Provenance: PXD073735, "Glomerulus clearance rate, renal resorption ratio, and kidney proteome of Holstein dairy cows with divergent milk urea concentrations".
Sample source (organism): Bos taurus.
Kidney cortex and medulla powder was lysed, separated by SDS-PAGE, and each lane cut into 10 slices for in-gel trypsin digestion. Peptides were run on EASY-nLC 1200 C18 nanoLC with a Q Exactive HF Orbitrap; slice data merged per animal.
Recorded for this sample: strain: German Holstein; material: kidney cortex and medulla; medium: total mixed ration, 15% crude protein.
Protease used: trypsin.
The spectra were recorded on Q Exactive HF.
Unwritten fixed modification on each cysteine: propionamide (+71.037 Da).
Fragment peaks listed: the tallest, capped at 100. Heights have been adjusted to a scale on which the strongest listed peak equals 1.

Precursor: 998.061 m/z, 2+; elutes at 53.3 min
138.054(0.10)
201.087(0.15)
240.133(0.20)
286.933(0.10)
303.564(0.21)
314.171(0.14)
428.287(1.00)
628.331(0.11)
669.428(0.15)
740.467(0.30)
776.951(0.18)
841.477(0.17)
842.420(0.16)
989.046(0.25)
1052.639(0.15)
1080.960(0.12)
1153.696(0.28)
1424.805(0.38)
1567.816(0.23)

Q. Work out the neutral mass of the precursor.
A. 1994.107 Da; that is (m/z − 1.00728) times 2.

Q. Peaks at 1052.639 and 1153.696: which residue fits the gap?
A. That is a gap of 101.057, so it matches threonine (T) (residue mass 101.048).

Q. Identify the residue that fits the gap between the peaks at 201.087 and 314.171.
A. Between the peaks lies a gap of 113.084, matching leucine or isoleucine (L/I), for which the residue mass is 113.084.

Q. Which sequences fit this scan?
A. EALEKGDVTAQIALQPALK 99%

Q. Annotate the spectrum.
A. 201.087 -> b2; 314.171 -> b3; 428.287 -> y4; 628.331 -> b6; 669.428 -> y6; 740.467 -> y7; 776.951 -> y15(2+); 841.477 -> y16(2+); 842.420 -> b8; 989.046 -> precursor-18(2+); 1052.639 -> y10; 1153.696 -> y11; 1424.805 -> y14; 1567.816 -> b15

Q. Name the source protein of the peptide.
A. Superoxide dismutase [Mn], mitochondrial (SOD2, P41976), residues 71 to 89.

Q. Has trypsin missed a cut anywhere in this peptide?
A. Uncut after K5; total 1.

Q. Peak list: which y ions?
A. y4, y6, y7, y10, y11, y14, y15 and y16.